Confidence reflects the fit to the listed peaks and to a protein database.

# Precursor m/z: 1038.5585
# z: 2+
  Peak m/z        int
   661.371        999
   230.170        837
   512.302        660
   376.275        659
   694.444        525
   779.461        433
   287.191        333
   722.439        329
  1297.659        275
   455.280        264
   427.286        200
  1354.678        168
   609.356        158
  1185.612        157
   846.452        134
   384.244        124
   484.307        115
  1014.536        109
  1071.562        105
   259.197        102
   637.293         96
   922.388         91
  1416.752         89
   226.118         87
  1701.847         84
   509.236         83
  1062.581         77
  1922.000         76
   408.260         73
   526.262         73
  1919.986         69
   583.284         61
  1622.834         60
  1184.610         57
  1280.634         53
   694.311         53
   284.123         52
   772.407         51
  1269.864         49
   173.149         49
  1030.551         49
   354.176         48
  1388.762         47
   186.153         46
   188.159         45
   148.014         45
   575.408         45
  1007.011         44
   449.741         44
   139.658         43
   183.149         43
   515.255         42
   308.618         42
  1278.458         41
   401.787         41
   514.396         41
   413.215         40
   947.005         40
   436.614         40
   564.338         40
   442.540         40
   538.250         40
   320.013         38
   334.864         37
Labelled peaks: y1 +K[+229.1629] 376.275, y4 +P[+15.9949]GD 661.371, y6 +GQ 846.452, y8 +PA 1014.536, y9 +G 1071.562, y10 +P[+15.9949] 1184.610, y11 +P[+15.9949] 1297.659, y12 +G 1354.678, b1 +[+229.1629]-G 287.191, b2 +P 384.244, b3 +A 455.280, b4 +G 512.302, b5 +P 609.356, b6 +I 722.439, b7 +G 779.461, b10 +P[+15.9949]P[+15.9949]G 1062.581, y5-NH3 772.407, y11-NH3 1280.634, a1 259.197, a3 427.286, a4 484.307, a6 694.444, int PAG 226.118, int GP[+15.9949]P[+15.9949] 284.123, int PAGQ 354.176, int P[+15.9949]P[+15.9949]GPAG 509.236, tag ion 230.170
Likeliest peptide: [+229.1629]-GPAGPIGP[+15.9949]P[+15.9949]GPAGQP[+15.9949]GDK[+229.1629] (confidence 0.75); another sequence or form (confidence 0.25)
Measured neutral mass: 2075.102 Da

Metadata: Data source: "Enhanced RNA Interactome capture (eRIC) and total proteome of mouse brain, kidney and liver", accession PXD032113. The sample material stems from Mus musculus. Sample details: strain: C57BL/6J; genotype: wild type. Digested with trypsin. Instrument of acquisition: Orbitrap Fusion Lumos.